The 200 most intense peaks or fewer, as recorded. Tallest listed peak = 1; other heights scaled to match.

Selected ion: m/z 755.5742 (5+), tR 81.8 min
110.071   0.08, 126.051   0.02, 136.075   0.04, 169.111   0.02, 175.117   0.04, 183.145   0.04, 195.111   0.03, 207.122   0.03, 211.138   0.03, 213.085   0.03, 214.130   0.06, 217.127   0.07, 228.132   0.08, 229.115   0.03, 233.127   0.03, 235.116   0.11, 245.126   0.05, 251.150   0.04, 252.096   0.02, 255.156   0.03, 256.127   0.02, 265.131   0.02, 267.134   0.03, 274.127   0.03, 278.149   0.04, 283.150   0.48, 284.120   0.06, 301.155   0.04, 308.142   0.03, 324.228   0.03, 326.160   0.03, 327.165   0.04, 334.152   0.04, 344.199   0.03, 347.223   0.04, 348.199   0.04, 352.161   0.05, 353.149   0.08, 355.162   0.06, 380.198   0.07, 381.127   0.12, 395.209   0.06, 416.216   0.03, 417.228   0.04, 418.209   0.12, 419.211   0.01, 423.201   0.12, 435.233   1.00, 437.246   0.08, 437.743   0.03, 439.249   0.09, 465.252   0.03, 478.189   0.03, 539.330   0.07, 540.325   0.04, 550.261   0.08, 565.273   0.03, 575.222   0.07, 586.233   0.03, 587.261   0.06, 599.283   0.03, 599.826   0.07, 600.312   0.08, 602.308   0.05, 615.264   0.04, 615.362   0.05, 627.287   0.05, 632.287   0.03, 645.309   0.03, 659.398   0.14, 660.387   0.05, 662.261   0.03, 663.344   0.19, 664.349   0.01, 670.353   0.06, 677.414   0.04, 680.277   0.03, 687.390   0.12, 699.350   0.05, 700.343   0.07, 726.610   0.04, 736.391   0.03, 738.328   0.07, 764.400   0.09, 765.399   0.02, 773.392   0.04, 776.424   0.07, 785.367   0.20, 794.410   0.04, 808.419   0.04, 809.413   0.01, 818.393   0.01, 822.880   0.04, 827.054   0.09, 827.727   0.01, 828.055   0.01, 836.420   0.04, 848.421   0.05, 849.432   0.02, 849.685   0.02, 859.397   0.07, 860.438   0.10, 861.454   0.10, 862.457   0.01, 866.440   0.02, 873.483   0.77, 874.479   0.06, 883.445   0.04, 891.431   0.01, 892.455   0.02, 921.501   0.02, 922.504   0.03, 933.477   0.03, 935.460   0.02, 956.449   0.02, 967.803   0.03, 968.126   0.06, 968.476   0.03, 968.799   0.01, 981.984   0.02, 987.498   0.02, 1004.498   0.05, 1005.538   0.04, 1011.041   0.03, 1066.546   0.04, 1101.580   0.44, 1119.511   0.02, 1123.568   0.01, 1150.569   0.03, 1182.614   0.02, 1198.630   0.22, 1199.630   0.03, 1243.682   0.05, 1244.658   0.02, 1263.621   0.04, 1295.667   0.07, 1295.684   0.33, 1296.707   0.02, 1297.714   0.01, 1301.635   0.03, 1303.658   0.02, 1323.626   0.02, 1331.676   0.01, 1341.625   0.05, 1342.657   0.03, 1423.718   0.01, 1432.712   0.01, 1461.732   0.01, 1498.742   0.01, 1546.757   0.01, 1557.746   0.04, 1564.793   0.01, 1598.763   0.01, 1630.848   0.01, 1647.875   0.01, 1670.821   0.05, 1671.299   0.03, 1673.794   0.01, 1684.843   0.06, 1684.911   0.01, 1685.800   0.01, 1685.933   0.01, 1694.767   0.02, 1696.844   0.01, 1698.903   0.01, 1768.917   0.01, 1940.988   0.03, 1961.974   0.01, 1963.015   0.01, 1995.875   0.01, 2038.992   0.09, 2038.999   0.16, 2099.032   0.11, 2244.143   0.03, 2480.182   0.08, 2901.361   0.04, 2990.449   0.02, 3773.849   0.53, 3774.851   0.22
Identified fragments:
175.12  y1
435.23  y3
550.26  y4
663.34  y5
776.42  y6
873.48  y7
437.25  y7^2
1101.58  y9
1198.63  y10
599.83  y10^2
1295.68  y11
1432.71  y12
892.46  y15^2
2244.14  y19
214.13  b2
381.13  b3
478.19  b4
575.22  b5
785.37  b7
827.05  b21^3
859.40  b22^3
2901.36  b25
967.80  b25^3
418.21  y3-NH3
987.50  y8-NH3
883.45  y15-H2O^2
283.15  b3-H3PO4
380.20  b4-H3PO4
687.39  b7-H3PO4
344.20  b7-H3PO4^2
921.50  b9-H3PO4
1301.64  b12-H3PO4
773.39  b14-H3PO4^2
195.11  internal-PP
213.09  internal-DP
251.15  internal-HL
324.23  internal-PLL
352.16  internal-HVD
615.26  internal-PHENH
110.07  Imm-H
136.08  Imm-Y
419.21  y3-NH3 isotope
664.35  y5 isotope
874.48  y7 isotope
1199.63  y10 isotope
Shortlist:
- RGS[Phospho]PPPIPHENHMLPHLHVDHPPPMPLLDPYR - probable, 90%
Modifications: phosphorylation on S3 | Chemical formula: C168H254N49O45PS2 | Stretches of unproven order: R1-G2, P6-I7, P8-M13, L14-L17, H18-D20, P24-M25, P30-Y31

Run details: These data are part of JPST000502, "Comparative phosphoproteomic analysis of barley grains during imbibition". Sample conditions: organism: Hordeum vulgare; strain: Golden Promise; material: embryo; extract: phosphopeptide enrichment (HAMMOC, titania). Digestion protease: trypsin. The mass spectrometer used for acquisition was TripleTOF 5600.